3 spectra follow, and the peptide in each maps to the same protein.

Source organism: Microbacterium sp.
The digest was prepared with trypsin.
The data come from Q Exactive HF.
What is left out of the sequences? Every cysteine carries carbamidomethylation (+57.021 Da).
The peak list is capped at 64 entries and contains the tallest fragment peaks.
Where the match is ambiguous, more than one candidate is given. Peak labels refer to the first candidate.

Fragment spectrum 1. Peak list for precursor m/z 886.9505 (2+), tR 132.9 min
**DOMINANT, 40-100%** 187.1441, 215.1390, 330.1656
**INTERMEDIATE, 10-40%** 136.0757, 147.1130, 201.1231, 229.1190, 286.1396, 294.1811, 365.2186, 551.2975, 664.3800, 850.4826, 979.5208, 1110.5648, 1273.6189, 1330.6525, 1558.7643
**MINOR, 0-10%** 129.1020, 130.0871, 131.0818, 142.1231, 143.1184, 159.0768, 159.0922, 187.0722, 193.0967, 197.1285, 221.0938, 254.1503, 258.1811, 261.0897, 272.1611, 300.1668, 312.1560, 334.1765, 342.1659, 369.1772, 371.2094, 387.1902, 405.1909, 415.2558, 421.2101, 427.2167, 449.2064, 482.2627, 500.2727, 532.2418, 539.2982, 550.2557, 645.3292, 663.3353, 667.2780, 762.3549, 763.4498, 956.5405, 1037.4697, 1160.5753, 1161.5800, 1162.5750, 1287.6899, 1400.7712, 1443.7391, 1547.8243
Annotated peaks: 147.1130 -> y1 +K; 294.1811 -> y2 +F; 365.2186 -> y3 +A; 551.2975 -> y4 +W; 664.3800 -> y5 +L; 763.4498 -> y6 +V; 850.4826 -> y7 +S; 979.5208 -> y8 +E; 1110.5648 -> y9 +M; 1273.6189 -> y10 +Y; 1330.6525 -> y11 +G; 1443.7391 -> y12 +L; 1558.7643 -> y13 +D; 215.1390 -> b2 +TL; 330.1656 -> b3 +D; 500.2727 -> b5 +LG; 663.3353 -> b6 +Y; 129.1020 -> y1-H2O; 130.0871 -> y1-NH3; 197.1285 -> b2-H2O; 312.1560 -> b3-H2O; 482.2627 -> b5-H2O; 645.3292 -> b6-H2O; 187.1441 -> a2; 193.0967 -> internal GY-CO; 201.1231 -> internal LD-CO; 221.0938 -> internal GY; 229.1190 -> internal LD; 261.0897 -> internal ME; 286.1396 -> internal DLG; 334.1765 -> internal LGY; 371.2094 -> internal LWA; 405.1909 -> internal WAF; 449.2064 -> internal DLGY; 136.0757 -> imm(Y); 159.0922 -> imm(W)
Putative peptide: TLDLGYMESVLWAFK (0.99)

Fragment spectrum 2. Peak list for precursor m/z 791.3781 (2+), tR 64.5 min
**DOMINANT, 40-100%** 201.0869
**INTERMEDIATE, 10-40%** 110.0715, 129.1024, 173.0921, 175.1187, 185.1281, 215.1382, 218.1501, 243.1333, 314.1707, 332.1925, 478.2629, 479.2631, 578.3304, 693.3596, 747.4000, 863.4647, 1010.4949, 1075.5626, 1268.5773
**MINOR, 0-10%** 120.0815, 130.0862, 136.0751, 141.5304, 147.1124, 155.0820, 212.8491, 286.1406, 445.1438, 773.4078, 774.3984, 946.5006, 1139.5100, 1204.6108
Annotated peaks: 147.1124 -> y1 +K; 218.1501 -> y2 +A; 332.1925 -> y3 +N; 479.2631 -> y4 +F; 578.3304 -> y5 +V; 693.3596 -> y6 +D; 863.4647 -> y8 +GI; 1010.4949 -> y9 +M(+15.99); 1268.5773 -> y11 +EE; 201.0869 -> b2 +AE; 314.1707 -> b3 +I; 129.1024 -> y1-H2O; 130.0862 -> y1-NH3; 946.5006 -> y9-CH4SO; 173.0921 -> a2; 215.1382 -> internal EI-CO; 243.1333 -> internal EI; 286.1406 -> internal GID; 120.0815 -> imm(F)
Putative peptide: AEIEEM(+15.99)GIDVFNAK (0.99)

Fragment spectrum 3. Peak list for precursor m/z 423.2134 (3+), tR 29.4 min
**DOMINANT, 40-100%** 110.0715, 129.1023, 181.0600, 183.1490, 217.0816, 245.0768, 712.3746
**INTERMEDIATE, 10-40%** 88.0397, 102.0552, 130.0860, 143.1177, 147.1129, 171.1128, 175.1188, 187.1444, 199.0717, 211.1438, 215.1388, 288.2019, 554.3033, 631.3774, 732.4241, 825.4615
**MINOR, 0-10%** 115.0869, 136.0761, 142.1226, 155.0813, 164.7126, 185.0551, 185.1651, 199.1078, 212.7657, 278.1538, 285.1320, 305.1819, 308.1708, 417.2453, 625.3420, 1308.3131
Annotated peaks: 175.1188 -> y1 +R; 288.2019 -> y2 +L; 417.2453 -> y3 +E; 554.3033 -> y4 +H; 625.3420 -> y5 +A; 712.3746 -> y6 +S; 825.4615 -> y7 +L; 245.0768 -> b2 +DE; 88.0397 -> a1; 217.0816 -> a2; 171.1128 -> internal TP-CO; 183.1490 -> internal PL-CO; 199.1078 -> internal TP; 211.1438 -> internal PL; 102.0552 -> imm(E); 110.0715 -> imm(H)
Putative peptide: DETPLSAHELR (0.99)

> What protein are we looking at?
Isoleucine--tRNA ligase (ileS, A0A4Y4B5N8, Microbacterium maritypicum).

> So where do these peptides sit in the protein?
AEIEEMGIDVFNAK (116-129), TLDLGYMESVLWAFK (160-174), DETPLSAHELR (195-205).

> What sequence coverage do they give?
Of the 1136 residues in the protein, the peptides cover 40, or 4%.